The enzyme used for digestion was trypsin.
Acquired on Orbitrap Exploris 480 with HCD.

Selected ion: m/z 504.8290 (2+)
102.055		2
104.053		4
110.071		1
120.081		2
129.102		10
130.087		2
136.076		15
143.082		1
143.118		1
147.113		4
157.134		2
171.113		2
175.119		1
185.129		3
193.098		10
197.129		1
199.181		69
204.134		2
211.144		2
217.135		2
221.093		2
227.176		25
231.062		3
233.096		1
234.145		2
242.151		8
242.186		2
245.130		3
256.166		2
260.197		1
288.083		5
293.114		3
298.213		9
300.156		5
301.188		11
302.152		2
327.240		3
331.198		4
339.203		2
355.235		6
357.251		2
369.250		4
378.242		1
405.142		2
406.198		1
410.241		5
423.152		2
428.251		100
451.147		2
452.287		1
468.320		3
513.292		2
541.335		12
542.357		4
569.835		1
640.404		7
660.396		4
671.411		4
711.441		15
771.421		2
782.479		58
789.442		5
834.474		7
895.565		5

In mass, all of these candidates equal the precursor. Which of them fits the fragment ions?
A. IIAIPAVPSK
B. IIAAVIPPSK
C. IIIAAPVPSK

IIAAVIPPSK, candidate B. Ion types: b and y; matched: 8 for A, 13 for B and 6 for C.

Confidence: near certain, 99%
Annotated peaks: 129.102: y1-H2O; 130.087: y1-NH3; 143.082: AA internal; 143.118: AV-CO internal; 147.113: y1; 157.134: IA-CO internal; 171.113: AV internal; 185.129: IA internal; 199.181: a2; 211.144: IP internal; 227.176: b2; 234.145: y2; 242.151: AAV internal; 256.166: IAA internal; 298.213: b3; 331.198: y3; 355.235: IAAV internal; 369.250: b4; 410.241: y4-H2O; 428.251: y4; 468.320: b5; 541.335: y5; 640.404: y6; 711.441: y7; 782.479: y8; 895.565: y9